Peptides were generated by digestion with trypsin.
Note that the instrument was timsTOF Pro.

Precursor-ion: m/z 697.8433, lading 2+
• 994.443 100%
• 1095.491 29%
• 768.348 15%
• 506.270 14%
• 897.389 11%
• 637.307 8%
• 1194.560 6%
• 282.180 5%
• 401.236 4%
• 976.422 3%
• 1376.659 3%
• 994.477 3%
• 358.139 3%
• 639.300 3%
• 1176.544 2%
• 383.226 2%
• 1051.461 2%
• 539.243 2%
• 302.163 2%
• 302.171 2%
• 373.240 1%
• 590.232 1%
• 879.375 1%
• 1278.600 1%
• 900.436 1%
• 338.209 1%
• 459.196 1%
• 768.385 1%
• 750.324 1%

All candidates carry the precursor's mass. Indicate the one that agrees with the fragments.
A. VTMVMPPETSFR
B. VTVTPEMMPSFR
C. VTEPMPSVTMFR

Answer B: VTVTPEMMPSFR.

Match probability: 99%
Ion assignments:
b3-H2O 282.180
int TVT 302.171
int PEM 358.139
a4 373.240
b4-H2O 383.226
b4 401.236
y4 506.270
y9-H2O 2+ 539.243
y5 637.307
y11-H2O 2+ 639.300
y6 768.348
y7-H2O 879.375
y7 897.389
y8 994.443
y9 1095.491
y10-H2O 1176.544
y10 1194.560